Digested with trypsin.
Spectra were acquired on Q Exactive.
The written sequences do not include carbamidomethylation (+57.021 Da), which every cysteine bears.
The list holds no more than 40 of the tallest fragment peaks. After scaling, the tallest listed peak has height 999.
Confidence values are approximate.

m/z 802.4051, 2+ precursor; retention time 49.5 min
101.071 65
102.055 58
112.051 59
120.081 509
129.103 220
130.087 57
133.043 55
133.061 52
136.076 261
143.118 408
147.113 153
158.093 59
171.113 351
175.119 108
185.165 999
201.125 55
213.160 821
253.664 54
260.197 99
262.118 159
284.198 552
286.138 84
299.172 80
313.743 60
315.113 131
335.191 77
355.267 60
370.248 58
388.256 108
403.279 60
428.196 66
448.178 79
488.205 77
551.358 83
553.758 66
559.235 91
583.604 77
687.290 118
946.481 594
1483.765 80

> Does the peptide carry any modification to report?
None.

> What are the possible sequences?
IVAVDCPGCIMQIK
Probability: 99%

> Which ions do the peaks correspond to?
101.071: imm Q
129.103: y1-H2O
130.087: y1-NH3
133.043: imm C(cam)
143.118: internal VA-CO
147.113: y1
171.113: internal VA
185.165: a2
213.160: b2
260.197: y2
284.198: b3
286.138: internal AVD
315.113: internal CPG
370.248: y3-H2O
388.256: y3
428.196: internal PGCI
553.758: y9 2+
559.235: internal PGCIM
946.481: y8